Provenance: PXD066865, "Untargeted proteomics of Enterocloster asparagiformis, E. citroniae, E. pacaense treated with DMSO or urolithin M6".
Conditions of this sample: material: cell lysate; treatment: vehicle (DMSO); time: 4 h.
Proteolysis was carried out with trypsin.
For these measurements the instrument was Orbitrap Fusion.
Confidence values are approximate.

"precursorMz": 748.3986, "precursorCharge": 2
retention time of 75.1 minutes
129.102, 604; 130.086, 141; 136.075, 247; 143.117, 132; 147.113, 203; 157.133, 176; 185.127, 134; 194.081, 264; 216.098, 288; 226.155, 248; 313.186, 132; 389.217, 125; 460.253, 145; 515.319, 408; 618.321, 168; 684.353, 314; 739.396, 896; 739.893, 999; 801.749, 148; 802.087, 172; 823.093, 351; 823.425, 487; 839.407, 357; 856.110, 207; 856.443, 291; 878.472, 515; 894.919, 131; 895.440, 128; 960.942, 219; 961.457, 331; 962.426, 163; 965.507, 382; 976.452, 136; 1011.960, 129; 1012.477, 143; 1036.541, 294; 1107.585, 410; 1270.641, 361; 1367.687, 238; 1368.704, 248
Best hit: KPYAASPASFISTR (confidence 90%)
Formula: C68H106N18O20
Protein: Transketolase C-terminal domain-containing protein (WMQ36_01995, A0ABV1D145)
Order not shown by the fragments: P7-R14
Fragment annotation: y(8) (878.47), y(9) (965.51), y(10) (1036.54), y(11) (1107.59), y(12) (1270.64), y(13) (1367.69), y(13)^2 (684.35), b(2) (226.16), b(3) (389.22), b(4) (460.25), b(6) (618.32), precursor-18^2 (739.40), precursor-17^2 (739.89), imm Y (136.08)